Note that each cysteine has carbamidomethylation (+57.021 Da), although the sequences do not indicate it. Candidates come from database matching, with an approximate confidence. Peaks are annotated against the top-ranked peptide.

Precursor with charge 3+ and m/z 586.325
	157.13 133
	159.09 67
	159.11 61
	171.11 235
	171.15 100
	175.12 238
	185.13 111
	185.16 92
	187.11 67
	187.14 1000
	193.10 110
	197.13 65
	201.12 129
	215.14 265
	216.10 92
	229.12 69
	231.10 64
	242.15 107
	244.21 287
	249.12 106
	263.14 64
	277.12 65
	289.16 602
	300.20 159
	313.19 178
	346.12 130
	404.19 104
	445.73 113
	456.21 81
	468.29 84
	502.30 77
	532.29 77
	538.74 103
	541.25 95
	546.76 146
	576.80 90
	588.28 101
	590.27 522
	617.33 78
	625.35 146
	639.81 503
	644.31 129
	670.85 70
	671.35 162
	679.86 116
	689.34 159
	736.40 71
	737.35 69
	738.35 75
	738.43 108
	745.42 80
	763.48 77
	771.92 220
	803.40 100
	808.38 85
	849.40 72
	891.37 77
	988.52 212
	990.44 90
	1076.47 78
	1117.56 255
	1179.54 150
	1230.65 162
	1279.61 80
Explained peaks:
175.12	y1 +R
502.30	y4 +VID
617.33	y5 +D
745.42	y6 +K
988.52	y8 +GW
1117.56	y9 +E
1230.65	y10 +I
679.86	y11++ +Q
736.40	y12++ +L
771.92	y13++ +A
215.14	b2 +TI
670.85	y11-H2O++
671.35	y11-NH3++
197.13	b2-H2O
187.14	a2
313.19	internal-ALQ
159.09	Imm-W
Candidate: TIALQIEGWKDVIDR
Confidence: very high, 99%
Calculated mass: 1755.9519 Da
Intensity explained: 35%
Bonds covered: 10 of 14
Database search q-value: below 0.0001
Protein: V-type proton ATPase subunit a (EHI_074020, C4M2Z1)
Position in protein: 265-279
Organism: Entamoeba histolytica

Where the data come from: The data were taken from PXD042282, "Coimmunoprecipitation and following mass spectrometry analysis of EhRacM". Sample origin: Entamoeba histolytica HM-1:IMSS. Recorded for this sample: strain: HM-1:IMSS; material: trophozoites; genotype: empty vector (pEhEx-HA mock); treatment: DSP crosslinking; medium: BIS medium; extract: anti-HA co-immunoprecipitation eluate. For digestion, trypsin was used. Analysis was carried out on Orbitrap Fusion Lumos.